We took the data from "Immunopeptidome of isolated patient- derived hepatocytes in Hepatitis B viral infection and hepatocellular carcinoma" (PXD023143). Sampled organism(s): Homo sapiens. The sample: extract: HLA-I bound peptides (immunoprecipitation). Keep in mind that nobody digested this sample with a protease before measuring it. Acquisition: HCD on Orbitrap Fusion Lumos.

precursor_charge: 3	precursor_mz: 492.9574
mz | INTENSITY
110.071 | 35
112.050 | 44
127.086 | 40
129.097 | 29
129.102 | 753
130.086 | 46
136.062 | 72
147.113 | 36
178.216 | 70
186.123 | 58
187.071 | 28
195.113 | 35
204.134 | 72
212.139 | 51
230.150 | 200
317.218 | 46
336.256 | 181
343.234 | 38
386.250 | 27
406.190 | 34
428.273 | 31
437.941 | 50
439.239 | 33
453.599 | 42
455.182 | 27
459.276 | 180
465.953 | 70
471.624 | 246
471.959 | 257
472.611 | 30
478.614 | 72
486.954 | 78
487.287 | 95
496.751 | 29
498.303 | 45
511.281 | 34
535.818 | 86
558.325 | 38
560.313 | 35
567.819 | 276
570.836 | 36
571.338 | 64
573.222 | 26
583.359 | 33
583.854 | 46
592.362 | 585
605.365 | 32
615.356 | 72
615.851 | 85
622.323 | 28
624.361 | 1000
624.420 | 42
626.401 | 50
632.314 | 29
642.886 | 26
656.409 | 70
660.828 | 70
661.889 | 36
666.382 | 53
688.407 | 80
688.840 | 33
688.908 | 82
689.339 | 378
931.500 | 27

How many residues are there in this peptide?
13 amino acid residues.

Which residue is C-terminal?
Residue: lysine (K).

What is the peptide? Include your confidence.
TKIIRDKGTM(+15.99)LGK
How sure: 0.99

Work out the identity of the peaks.
624.36 (y11 2+) | 129.10 (y1-H2O) | 592.36 (y11-CH4SO 2+) | 567.82 (y10 2+) | 471.96 (parent-CH4SO 3+ isotope) | 471.62 (parent-CH4SO 3+) | 230.15 (b2) | 459.28 (y12 3+) | 487.29 (parent-NH3 3+) | 535.82 (y10-CH4SO 2+) | 615.85 (y11-NH3 2+) | 688.91 (y12 2+ isotope) | 688.41 (y12 2+) | 486.95 (parent-H2O 3+) | 204.13 (y2) | 615.36 (y11-H2O 2+) | 656.41 (y12-CH4SO 2+) | 186.12 (y2-H2O) | 212.14 (b2-H2O) | 130.09 (y1-NH3) | 317.22 (y3) | 498.30 (b9-H2O 2+) | 343.23 (b3) | 558.33 (y6-CH4SO) | 147.11 (y1) | 511.28 (y9 2+) | 428.27 (b7 2+) | 622.32 (y6)